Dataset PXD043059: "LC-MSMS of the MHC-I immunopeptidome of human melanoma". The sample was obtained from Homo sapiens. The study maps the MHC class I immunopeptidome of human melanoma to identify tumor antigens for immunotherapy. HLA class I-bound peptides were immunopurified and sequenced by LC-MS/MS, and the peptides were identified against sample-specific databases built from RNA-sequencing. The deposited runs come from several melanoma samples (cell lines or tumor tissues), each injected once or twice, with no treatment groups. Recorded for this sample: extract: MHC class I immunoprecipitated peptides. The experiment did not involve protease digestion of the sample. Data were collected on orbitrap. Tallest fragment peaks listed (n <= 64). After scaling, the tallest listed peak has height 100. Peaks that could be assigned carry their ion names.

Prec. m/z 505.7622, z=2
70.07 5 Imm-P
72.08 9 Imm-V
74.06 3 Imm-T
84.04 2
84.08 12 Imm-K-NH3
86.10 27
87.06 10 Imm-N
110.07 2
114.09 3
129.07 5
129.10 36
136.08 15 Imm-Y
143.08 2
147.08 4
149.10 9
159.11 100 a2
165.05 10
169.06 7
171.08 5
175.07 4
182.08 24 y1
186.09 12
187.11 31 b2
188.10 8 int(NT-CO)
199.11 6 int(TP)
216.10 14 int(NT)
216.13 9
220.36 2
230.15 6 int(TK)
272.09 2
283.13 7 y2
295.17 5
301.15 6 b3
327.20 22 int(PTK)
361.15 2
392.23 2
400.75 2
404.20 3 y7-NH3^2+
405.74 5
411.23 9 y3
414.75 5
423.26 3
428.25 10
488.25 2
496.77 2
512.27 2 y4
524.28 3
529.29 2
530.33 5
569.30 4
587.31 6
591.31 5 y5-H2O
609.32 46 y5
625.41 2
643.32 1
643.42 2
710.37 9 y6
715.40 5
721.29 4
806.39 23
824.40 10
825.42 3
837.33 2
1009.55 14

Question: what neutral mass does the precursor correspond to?
1009.510 Da, found by subtracting 1.00728 from the m/z and multiplying the difference by 2.

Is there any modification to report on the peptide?
No, none to report.

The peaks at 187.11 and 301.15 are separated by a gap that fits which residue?
The gap comes to 114.04. The residue that fits is asparagine (N), residue mass 114.04.

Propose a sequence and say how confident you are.
SVNTPTKTY
How sure: 99%
Competing matches: none in contention

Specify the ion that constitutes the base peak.
At m/z 159.11 the ion is a2, which denotes the first 2 residues (SV), charge 1+, minus CO.

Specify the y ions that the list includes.
y1, y2, y3, y4, y5 and y6.